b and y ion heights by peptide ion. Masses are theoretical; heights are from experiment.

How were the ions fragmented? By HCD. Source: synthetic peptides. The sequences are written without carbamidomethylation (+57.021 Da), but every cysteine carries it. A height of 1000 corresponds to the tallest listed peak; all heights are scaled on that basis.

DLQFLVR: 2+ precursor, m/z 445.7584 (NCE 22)
m/z=534.340, I=1000 "y4"
m/z=662.398, I=960 "y5"
m/z=229.118, I=390 "b2"
m/z=331.703, I=240 "y5 2+"
m/z=387.271, I=240 "y3"
m/z=357.177, I=200 "b3"
m/z=274.187, I=150 "y2"
m/z=175.119, I=140 "y1"
m/z=504.245, I=60 "b4"
m/z=388.245, I=30 "y6 2+"
m/z=617.329, I=30 "b5"
m/z=716.398, I=10 "b6"

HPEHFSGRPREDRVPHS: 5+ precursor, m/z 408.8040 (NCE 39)
m/z=235.119, I=1000 "b2"
m/z=364.162, I=417 "b3"
m/z=106.050, I=406 "y1"
m/z=243.109, I=250 "y2"
m/z=340.162, I=229 "y3"
m/z=559.617, I=146 "y14 3+"
m/z=251.114, I=135 "b4 2+"
m/z=513.931, I=125 "y13 3+"
m/z=439.230, I=115 "y4"
m/z=595.331, I=104 "y5"
m/z=696.858, I=104 "y12 2+"
m/z=464.908, I=94 "y12 3+"
m/z=602.631, I=94 "y15 3+"
m/z=435.897, I=83 "y11 3+"
m/z=770.392, I=83 "y13 2+"
m/z=546.781, I=73 "y9 2+"
m/z=710.358, I=73 "y6"
m/z=355.683, I=52 "y6 2+"
m/z=298.169, I=42 "y5 2+"
m/z=567.617, I=31 "b14 3+"
m/z=482.560, I=21 "b12 3+"

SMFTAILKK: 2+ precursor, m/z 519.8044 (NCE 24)
m/z=820.529, I=1000 "y7"
m/z=410.768, I=500 "y7 2+"
m/z=219.080, I=410 "b2"
m/z=673.461, I=400 "y6"
m/z=572.413, I=180 "y5"
m/z=147.113, I=110 "y1"
m/z=476.288, I=110 "y8 2+"
m/z=366.148, I=100 "b3"
m/z=501.376, I=70 "y4"
m/z=651.317, I=70 "b6"
m/z=388.292, I=60 "y3"
m/z=275.208, I=50 "y2"
m/z=538.233, I=50 "b5"
m/z=467.196, I=40 "b4"
m/z=764.401, I=40 "b7"

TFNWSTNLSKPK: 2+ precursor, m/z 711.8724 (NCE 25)
m/z=587.814, I=1000 "y10 2+"
m/z=874.499, I=796 "y8"
m/z=244.166, I=627 "y2"
m/z=1174.621, I=491 "y10"
m/z=1060.579, I=458 "y9"
m/z=249.123, I=407 "b2"
m/z=363.166, I=373 "b3"
m/z=787.467, I=271 "y7"
m/z=661.349, I=169 "y11 2+"
m/z=459.293, I=153 "y4"
m/z=372.261, I=119 "y3"
m/z=549.246, I=119 "b4"
m/z=686.420, I=102 "y6"
m/z=530.793, I=85 "y9 2+"
m/z=964.452, I=85 "b8"
m/z=147.113, I=68 "y1"
m/z=1179.579, I=68 "b10"
m/z=572.377, I=51 "y5"
m/z=636.278, I=34 "b5"
m/z=1051.484, I=34 "b9"
m/z=851.368, I=17 "b7"